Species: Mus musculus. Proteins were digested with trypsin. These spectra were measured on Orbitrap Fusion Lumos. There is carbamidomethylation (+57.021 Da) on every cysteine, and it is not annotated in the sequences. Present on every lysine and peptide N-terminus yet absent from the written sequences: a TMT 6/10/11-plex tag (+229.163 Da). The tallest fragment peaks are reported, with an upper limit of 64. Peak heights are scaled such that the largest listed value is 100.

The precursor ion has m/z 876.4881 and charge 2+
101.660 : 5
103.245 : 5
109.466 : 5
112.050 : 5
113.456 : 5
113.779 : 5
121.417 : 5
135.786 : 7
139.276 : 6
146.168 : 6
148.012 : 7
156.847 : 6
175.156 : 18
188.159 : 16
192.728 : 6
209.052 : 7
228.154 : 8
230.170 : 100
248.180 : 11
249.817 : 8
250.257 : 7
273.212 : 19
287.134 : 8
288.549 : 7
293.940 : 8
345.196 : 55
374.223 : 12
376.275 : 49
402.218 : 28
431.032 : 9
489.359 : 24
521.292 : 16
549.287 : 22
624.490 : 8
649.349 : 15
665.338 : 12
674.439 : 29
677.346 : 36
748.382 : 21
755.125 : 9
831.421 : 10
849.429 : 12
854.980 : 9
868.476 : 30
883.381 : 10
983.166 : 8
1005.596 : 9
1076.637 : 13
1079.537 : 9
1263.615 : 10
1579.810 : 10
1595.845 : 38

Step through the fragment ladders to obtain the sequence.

Precursor: m/z 876.4881; charge: 2+; neutral mass: 1750.962 Da.

Take water plus a proton (19.018) as the start and read the y series from the C-terminus:
y1 376.275: +357.257 = K(+229.16)
y2 489.359: +113.084 = L/I
y4 674.439: +185.080 = a gap (could be A + N, or G + Q, in either order)
Step from the final y ion to the whole peptide (MH+): 1077.53 = residues not identified by this step

b ions read from the N-terminal end; the starting point is a proton (1.007):
b1 345.196: +344.189 = D with the terminal +229.16
b2 402.218: +57.022 = G
b3 549.287: +147.069 = F
b4 677.346: +128.059 = Q
b5 748.382: +71.036 = A
b6 849.429: +101.047 = T
b? 1263.615: +414.186 = residues not identified by this step
Gap between the last b ion and the whole peptide (MH+, less water): 470.34 = a gap (could be K(+229.16) + L/I, in either order)

Between the cleavages of b 849.429 and y 674.439, by the precursor mass: 229.11 = a gap (could be Q + T, in either order)

From these steps alone: DGFQAT<gap 229.11><gap 185.080>LK. Mass does not tell L from I, so L stands for either.

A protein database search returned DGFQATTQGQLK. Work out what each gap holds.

TQ weighs 229.106, for the gap of 229.11.
GQ weighs 185.080, for the gap of 185.080.
Calculated mass 1750.962 Da; observed 1750.962 Da.

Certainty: high, 99%
Fragment annotation: 230.170 = cleaved tag, 287.134 = int. TQG, 345.196 = b1, 374.223 = a2, 376.275 = y1, 402.218 = b2, 489.359 = y2, 521.292 = a3, 549.287 = b3, 649.349 = a4, 674.439 = y4, 677.346 = b4, 748.382 = b5, 831.421 = b6-H2O, 849.429 = b6, 1263.615 = b10